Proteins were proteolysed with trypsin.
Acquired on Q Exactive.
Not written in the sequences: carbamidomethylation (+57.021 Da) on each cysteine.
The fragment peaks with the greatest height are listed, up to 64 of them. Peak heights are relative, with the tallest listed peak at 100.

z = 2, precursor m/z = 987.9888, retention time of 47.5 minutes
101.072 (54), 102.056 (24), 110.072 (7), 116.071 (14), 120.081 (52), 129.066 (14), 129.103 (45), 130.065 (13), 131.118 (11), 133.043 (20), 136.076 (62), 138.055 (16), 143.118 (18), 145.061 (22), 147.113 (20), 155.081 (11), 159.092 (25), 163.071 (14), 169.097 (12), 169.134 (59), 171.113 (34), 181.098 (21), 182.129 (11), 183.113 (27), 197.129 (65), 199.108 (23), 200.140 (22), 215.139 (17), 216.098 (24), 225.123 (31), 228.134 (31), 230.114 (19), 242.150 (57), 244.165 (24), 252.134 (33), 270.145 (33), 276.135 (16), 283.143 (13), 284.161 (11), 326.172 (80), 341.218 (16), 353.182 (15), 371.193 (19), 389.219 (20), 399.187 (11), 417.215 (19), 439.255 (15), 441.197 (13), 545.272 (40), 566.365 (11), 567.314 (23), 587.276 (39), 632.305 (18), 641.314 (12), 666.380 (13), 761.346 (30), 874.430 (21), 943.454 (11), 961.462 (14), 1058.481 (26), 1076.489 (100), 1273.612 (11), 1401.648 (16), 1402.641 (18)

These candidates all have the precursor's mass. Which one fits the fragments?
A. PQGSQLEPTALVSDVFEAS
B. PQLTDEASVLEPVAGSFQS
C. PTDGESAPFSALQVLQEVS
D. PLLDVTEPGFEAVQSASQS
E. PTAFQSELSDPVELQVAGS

E, namely PTAFQSELSDPVELQVAGS.

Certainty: high, 99%
Annotation: 1076.489 -> b10, 326.172 -> int. PVE, 242.150 -> a3, 101.072 -> imm Q, 120.081 -> imm F, 545.272 -> b5, 171.113 -> a2, 252.134 -> b3-H2O, 270.145 -> b3, 228.134 -> int. VAG, 761.346 -> b7, 1058.481 -> b10-H2O, 216.098 -> y3-H2O, 102.056 -> imm E, 567.314 -> int. PVELQ, 199.108 -> b2, 145.061 -> y2-H2O, 874.430 -> b8, 181.098 -> b2-H2O, 389.219 -> a4, 417.215 -> b4, 371.193 -> int. ELQ, 632.305 -> b6, 1402.641 -> b13 isotope, 1401.648 -> b13, 341.218 -> int. LQV, 353.182 -> int. ELQ-H2O, 439.255 -> int. PVEL, 163.071 -> y2, 961.462 -> b9, 666.380 -> int. PVELQV, 441.197 -> int. DPVE, 943.454 -> b9-H2O, 399.187 -> int. SDPV